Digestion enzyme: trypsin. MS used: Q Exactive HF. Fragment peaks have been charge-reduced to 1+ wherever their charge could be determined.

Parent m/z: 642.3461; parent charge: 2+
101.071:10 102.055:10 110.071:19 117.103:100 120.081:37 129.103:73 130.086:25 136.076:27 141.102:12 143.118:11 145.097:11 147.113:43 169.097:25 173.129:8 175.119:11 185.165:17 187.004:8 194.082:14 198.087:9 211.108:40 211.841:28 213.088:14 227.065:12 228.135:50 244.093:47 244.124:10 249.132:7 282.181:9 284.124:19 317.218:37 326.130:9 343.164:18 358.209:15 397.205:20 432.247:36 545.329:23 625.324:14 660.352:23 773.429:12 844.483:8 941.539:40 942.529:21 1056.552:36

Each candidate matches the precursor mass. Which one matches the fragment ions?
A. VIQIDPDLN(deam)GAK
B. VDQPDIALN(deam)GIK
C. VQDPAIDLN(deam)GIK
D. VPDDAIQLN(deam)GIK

Result: C, VQDPAIDLN(deam)GIK. Count of matched b and y ions: 1 for A, 7 for B, 11 for C and 4 for D.

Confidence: firm
What each peak is: imm(Q) 101.071, y1-H2O 129.103, y1-NH3 130.086, y1 147.113, b2-NH3 211.108, b2 228.135, int(PAI) 282.181, int(DPA) 284.124, y3 317.218, b3-NH3 326.130, b3 343.164, int(DPAI) 397.205, y4 432.247, y5 545.329, int(PAIDLN(deam)) 625.324, y6 660.352, y7 773.429, y8 844.483, y9 941.539, y10 1056.552